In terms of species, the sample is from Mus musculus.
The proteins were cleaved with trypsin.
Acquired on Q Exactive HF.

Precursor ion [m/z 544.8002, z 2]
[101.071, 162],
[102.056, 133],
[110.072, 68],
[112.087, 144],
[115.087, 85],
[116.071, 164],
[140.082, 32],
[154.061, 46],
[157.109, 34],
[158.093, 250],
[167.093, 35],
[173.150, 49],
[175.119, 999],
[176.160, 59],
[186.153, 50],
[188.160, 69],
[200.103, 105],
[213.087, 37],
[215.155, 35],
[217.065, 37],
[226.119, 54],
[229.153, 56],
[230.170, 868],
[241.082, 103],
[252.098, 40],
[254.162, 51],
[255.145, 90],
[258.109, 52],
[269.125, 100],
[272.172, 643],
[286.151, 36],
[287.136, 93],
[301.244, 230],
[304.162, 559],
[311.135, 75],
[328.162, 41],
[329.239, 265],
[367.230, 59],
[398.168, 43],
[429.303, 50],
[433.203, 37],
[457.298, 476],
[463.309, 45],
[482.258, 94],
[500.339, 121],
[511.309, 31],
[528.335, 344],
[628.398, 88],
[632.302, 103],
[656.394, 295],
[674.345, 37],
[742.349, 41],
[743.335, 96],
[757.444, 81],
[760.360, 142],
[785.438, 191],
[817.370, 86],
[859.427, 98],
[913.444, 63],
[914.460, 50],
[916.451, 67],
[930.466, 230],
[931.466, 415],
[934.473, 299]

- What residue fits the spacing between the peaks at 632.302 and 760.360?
  Taking the difference yields 128.058, in agreement with glutamine (Q), residue mass 128.059.

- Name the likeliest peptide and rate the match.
  1) [TMT6plex]-VQAQEER (99%)

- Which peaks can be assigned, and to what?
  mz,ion
175.119,y1
304.162,y2
433.203,y3
632.302,y5
760.360,y6
329.239,b1
457.298,b2
528.335,b3
656.394,b4
785.438,b5
157.109,y1-H2O
158.093,y1-NH3
286.151,y2-H2O
287.136,y2-NH3
742.349,y6-H2O
743.335,y6-NH3
511.309,b3-NH3
301.244,a1
429.303,a2
500.339,a3
628.398,a4
757.444,a5
200.103,internal QA
258.109,internal QE
328.162,internal QAQ
101.071,imm(Q)
102.056,imm(E)
112.087,imm(R-NH3)
230.170,cleaved tag